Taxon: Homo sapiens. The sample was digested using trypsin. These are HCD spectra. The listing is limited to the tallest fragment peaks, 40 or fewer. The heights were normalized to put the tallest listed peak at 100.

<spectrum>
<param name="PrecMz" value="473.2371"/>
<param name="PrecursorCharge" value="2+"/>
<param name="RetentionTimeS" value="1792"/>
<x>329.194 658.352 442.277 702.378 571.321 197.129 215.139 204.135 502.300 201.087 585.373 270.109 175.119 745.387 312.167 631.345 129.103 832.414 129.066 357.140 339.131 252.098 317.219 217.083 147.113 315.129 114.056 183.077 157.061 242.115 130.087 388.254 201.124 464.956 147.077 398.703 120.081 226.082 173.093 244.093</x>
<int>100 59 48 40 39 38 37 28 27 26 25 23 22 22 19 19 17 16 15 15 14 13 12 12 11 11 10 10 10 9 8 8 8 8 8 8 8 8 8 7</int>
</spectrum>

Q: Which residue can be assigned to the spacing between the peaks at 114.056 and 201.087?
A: Gap 87.031: serine (S), residue mass 87.032.

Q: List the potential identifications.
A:
1. (ac)-ASSSEIPGR	0.99

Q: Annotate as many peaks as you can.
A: b1 114.056 | a2 173.093 | y1 175.119 | b2-H2O 183.077 | b2 201.087 | SE internal 217.083 | b3-H2O 270.109 | y3-NH3 312.167 | y3 329.194 | b4-H2O 357.140 | y4 442.277 | y5 571.321 | y6 658.352 | y7 745.387 | y8 832.414

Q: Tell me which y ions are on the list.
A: y1, y3, y4, y5, y6, y7 and y8.